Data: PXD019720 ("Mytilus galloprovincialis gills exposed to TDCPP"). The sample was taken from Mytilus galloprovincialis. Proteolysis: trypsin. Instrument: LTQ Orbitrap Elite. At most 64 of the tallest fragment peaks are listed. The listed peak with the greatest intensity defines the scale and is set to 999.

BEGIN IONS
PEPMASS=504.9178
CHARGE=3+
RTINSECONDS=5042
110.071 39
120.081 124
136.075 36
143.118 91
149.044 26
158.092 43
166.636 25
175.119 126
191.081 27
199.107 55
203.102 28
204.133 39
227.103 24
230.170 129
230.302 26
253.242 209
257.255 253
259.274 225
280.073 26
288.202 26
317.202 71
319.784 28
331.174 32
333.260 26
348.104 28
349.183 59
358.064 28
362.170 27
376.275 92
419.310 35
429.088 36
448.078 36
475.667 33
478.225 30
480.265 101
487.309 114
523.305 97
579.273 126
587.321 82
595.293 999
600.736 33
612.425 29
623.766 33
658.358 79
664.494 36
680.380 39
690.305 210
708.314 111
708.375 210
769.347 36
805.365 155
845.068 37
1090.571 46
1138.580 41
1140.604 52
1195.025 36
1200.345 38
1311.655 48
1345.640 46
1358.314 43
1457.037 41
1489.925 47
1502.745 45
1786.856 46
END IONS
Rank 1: [+229.1629]-SYDLPETESSR
Est. probability: 99%
PTMs: a TMT 6/10/11-plex tag on the N-terminus | Bond coverage: 9 of 10 | Measured neutral mass: 1511.732 Da
Ions assigned: y1 175.12; y3 349.18; y4 478.23; y5 579.27; y6 708.31; y7 805.37; b1 317.20; b2 480.27; b3 595.29; b4 708.38; y1-17 158.09; y3-18 331.17; y6-18 690.31; a4 680.38; int. PE-28 199.11; int. PE 227.10; immonium Y 136.08; intact tag 230.17